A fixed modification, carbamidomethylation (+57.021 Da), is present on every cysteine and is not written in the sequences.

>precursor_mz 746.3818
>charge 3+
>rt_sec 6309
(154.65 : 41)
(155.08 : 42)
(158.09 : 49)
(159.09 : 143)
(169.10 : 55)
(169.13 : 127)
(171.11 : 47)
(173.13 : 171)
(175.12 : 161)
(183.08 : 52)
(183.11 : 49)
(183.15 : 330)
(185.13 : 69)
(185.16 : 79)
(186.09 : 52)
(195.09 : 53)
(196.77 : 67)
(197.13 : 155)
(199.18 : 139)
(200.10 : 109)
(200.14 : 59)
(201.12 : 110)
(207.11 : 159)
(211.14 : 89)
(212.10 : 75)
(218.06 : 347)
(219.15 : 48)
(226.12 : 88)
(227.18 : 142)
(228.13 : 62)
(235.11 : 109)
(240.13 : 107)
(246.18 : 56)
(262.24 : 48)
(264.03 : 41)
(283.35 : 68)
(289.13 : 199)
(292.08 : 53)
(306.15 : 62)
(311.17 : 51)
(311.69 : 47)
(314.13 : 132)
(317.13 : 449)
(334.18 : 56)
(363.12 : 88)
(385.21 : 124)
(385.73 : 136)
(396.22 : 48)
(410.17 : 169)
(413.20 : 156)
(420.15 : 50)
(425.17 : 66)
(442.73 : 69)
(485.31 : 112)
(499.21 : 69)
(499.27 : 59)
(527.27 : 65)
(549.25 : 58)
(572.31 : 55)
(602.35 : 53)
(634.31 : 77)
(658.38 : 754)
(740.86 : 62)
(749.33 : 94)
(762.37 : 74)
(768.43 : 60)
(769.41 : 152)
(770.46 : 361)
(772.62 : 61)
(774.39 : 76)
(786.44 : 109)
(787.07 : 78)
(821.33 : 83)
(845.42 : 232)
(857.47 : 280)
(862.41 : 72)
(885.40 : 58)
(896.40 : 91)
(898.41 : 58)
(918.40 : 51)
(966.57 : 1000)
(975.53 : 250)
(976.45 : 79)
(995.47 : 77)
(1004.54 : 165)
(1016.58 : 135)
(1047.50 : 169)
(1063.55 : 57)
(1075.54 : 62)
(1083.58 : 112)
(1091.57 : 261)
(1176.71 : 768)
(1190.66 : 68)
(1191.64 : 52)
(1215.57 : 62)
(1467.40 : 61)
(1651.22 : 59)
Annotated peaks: 246.18 -> y2 +VK | 173.13 -> y3++ +V | 658.38 -> y6 +PTD | 786.44 -> y7 +Q | 857.47 -> y8 +A | 1004.54 -> y9 +F | 1091.57 -> y10 +S | 227.18 -> b2 +IL | 774.39 -> b8 | 845.42 -> b9 +A | 1047.50 -> b11 +MA | 768.43 -> y7-H2O | 769.41 -> y7-NH3 | 385.21 -> y7-NH3++ | 199.18 -> a2 | 306.15 -> int. SFA | 314.13 -> int. PTD | 334.18 -> int. VSF | 413.20 -> int. PTDV | 420.15 -> int. GCTT
Proposed sequence: ILAGCTTGAMAVSFAQPTDVVK
Probability: 99%
Mods: only the fixed ones
Chemical formula: C97H161N25O31S2
Calculated mass: 2236.1232 Da
Precursor mass error: +0.2 ppm
Share of listed intensity explained: 27%
From protein: Dicarboxylate carrier UCP2 (ucp1, A0A8C4F8S6)
Organism: Dicentrarchus labrax

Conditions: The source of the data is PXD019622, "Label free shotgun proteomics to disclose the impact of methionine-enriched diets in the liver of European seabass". Taxon: Dicentrarchus labrax. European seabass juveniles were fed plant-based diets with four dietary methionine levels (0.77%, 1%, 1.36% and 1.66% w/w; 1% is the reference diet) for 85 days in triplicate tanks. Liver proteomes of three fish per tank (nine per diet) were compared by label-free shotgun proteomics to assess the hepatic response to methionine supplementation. Sample details: material: liver; time: 85 days of feeding. For digestion, trypsin was used. The instrument in this experiment was Q Exactive.